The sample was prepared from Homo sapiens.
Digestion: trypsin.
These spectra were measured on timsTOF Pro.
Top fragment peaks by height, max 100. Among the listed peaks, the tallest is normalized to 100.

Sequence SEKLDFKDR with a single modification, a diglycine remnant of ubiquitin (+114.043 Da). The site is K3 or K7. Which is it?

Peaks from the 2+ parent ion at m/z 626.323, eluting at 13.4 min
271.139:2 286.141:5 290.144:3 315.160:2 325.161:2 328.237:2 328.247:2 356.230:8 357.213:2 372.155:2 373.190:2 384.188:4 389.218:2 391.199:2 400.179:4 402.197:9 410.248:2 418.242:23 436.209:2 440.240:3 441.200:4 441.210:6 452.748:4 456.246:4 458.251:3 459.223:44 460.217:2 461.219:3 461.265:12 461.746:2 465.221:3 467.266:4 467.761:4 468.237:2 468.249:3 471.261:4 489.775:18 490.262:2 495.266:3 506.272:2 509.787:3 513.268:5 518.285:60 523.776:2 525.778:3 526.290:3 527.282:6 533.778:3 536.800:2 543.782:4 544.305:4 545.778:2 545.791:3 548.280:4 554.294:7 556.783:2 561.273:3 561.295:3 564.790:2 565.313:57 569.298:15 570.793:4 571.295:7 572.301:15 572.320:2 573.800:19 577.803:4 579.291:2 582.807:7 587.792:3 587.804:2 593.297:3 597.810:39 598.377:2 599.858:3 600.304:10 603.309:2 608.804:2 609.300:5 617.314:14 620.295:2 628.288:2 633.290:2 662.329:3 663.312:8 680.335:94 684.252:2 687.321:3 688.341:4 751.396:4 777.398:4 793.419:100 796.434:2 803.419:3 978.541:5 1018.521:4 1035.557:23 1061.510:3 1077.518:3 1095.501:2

Site assignment: K3 (SEK(gg)LDFKDR). The ions y4 at 565.313, y5 at 680.335 and y6 at 793.419 fit K3 and not K7.

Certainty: very likely
Fragment ions:
- y2 +DR, 290.144
- y3 +K, 418.242
- y4 +F, 565.313
- y5 +D, 680.335
- y6 +L, 793.419
- y7 +K(gg), 1035.557
- y7++, 518.285
- y8++ +E, 582.807
- b3 +SEK(gg), 459.223
- b4 +L, 572.301
- b5 +D, 687.321
- b8 +FKD, 1077.518
- y4-NH3, 548.280
- y5-H2O, 662.329
- y5-NH3, 663.312
- y7-NH3, 1018.521
- y8-H2O++, 573.800
- b3-H2O, 441.210
- b4-H2O, 554.294
- a4, 544.305
- parent-H2O++, 617.314
- K(gg)L internal, 356.230
- DFK internal, 391.199